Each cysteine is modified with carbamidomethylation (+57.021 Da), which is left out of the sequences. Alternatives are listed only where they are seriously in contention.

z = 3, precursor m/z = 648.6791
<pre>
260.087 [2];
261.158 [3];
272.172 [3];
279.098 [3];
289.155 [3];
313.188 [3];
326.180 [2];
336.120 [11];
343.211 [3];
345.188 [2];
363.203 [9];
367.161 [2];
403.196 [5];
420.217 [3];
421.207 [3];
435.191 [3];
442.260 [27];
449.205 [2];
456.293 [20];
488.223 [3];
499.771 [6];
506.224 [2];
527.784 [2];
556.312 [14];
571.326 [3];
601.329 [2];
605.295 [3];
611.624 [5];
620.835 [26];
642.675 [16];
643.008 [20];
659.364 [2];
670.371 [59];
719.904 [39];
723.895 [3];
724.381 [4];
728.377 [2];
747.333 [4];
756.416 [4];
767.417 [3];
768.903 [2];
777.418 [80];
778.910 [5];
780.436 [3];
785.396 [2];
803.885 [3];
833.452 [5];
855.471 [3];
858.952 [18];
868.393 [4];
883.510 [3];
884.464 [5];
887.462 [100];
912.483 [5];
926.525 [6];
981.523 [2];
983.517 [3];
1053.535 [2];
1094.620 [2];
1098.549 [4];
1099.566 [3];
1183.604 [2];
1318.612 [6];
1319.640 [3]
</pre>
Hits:
* GLGYDVVEIDVGRDLPAR	99%
Mods: none
Chemical formula: C85H138N24O28
Calculated mass: 1943.0112 Da
Source protein: D-alanine--D-alanine ligase (ddl, Q1D0T3)
Observed mass: 1943.015 Da
Ion assignments: {"y(3)": 343.211, "y(4)": 456.293, "y(5)": 571.326, "y(8)": 883.510, "y(8)++": 442.260, "y(9)++": 499.771, "y(10)++": 556.312, "y(11)++": 620.835, "y(12)++": 670.371, "y(13)++": 719.904, "y(14)++": 777.418, "y(15)++": 858.952, "y(16)++": 887.462, "b(5)": 506.224, "b(6)": 605.295, "y(3)-NH3": 326.180, "y(7)-NH3": 767.417, "y(9)-NH3": 981.523, "y(14)-NH3++": 768.903, "prec-H2O+++": 642.675, "prec-NH3+++": 643.008, "int. YD": 279.098, "int. GYD": 336.120, "int. LGYD": 449.205}

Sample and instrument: Sample source (organism): Myxococcus xanthus DK 1622. Conditions of this sample: strain: DK1622 background; material: cells. Protein cleavage by trypsin. Fragment spectra were generated by HCD and measured on Orbitrap Exploris 480.